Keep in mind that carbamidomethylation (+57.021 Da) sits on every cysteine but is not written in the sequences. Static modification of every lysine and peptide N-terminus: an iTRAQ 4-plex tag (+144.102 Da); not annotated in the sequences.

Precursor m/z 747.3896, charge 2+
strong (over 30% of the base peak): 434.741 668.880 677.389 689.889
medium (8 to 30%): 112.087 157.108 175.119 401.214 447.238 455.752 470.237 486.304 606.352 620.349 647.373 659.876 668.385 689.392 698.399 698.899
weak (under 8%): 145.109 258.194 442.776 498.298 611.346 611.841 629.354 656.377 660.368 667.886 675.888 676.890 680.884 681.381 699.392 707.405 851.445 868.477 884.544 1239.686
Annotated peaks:
175.119 → y1
401.214 → y3
258.194 → b1
486.304 → b3
157.108 → y1-H2O
470.237 → y4-H3PO4
455.752 → y7-H3PO4++
498.298 → b7-H3PO4++
611.346 → b9-H3PO4++
698.399 → precursor-H3PO4++
112.087 → imm R-NH3
145.109 → cleaved tag
698.899 → precursor-H3PO4++ isotope
Candidates, best first:
  LLDQRRS[+79.9663]PER: high
Mods: phosphorylation on S7
Mass error: +0.9 ppm
Matched intensity: 32%
Bonds covered: 4 of 9
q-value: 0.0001
From protein: Membrane-associated guanylate kinase, WW and PDZ domain-containing protein 1 (Magi1, Q6RHR9)
Organism: Mus musculus
Measured neutral mass: 1492.765 Da

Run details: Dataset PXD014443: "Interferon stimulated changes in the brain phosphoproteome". Taxonomy: Mus musculus. The study asks how type I interferon (IFN-α) changes protein phosphorylation in the brain. Primary mouse microglia and astrocytes were treated with IFN-α for 0, 5, 15 and 30 min, and cerebella of transgenic GIFN39 mice with brain-targeted IFN-α production were compared with wild-type mice. Conditions were multiplexed with isobaric labels, and peptides were split into phospho-enriched and non-phosphorylated populations with HILIC fractionation. Experimental condition: material: primary astrocytes; extract: singly phosphorylated peptides; fraction: 2. Protein cleavage by trypsin. Mass spectrometer used: Q Exactive.